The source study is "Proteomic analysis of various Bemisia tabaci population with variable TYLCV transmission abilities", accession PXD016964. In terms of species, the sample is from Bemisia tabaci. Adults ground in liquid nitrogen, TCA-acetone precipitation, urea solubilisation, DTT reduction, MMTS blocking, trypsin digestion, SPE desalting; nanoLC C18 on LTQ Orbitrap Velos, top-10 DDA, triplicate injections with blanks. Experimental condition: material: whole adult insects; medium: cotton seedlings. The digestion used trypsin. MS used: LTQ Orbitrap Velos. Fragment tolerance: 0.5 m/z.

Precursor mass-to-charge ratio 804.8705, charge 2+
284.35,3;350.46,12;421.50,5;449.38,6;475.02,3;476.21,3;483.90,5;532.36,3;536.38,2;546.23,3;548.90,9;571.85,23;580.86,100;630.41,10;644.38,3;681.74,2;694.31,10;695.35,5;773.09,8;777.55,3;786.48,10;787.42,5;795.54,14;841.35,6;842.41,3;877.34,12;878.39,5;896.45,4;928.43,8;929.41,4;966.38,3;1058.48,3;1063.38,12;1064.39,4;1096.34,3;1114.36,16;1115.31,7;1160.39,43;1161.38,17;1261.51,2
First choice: SFDVPPPPM[Oxidation]EPDHK - 90%
Mods: oxidation on M9; Monoisotopic mass: 1607.7290 Da; Bond coverage: 5 of 13; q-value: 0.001; From protein: Phosphoglycerate mutase (BEMITA_LOCUS7325, A0A7S5HG58); Residues: 118-131; Organism: Bemisia tabaci
Fragment matches: 284.35 -> y2, 449.38 -> b4, 483.90 -> y8^2+, 532.36 -> y9^2+, 546.23 -> b5, 571.85 -> y10-18^2+, 580.86 -> y10^2+, 630.41 -> y11^2+, 795.54 -> p-18^2+, 1063.38 -> y9, 1064.39 -> y9 13C, 1160.39 -> y10, 1161.38 -> y10 13C